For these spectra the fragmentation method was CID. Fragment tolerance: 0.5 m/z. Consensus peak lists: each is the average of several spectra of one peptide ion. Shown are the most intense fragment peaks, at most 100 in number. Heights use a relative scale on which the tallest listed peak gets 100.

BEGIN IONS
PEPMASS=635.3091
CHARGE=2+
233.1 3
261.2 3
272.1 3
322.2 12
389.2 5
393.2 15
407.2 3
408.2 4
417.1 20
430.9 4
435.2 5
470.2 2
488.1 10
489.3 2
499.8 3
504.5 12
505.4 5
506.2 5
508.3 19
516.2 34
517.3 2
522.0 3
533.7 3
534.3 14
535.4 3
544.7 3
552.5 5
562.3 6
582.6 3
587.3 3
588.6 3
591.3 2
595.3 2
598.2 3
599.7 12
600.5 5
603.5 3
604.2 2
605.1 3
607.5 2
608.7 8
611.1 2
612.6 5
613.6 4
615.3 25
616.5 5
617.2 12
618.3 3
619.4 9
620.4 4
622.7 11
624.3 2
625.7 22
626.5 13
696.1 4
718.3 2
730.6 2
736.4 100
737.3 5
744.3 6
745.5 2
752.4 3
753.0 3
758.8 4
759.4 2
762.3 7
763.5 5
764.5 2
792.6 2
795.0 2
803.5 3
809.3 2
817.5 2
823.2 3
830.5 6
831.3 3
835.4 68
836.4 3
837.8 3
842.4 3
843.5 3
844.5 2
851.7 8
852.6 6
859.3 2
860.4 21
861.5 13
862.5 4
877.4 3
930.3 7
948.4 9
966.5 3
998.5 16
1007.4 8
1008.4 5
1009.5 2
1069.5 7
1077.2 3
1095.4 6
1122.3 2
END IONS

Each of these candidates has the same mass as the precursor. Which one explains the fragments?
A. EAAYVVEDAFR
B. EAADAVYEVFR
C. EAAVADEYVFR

Candidate A, EAAYVVEDAFR.

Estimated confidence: 99%
Explained peaks: b3 = 272.1, y2 = 322.2, y3 = 393.2, a4 = 407.2, b4-H2O = 417.1, b4 = 435.2, y4 = 508.3, b5-H2O = 516.2, b5-H2O iso1 = 517.3, b5 = 534.3, b6-H2O = 615.3, y6 = 736.4, y6 iso1 = 737.3, b7-H2O = 744.3, b7 = 762.3, y7-H2O = 817.5, y7 = 835.4, y7 iso1 = 836.4, b8-H2O = 859.3, b8 = 877.4, b9 = 948.4, y8 = 998.5, y9 = 1069.5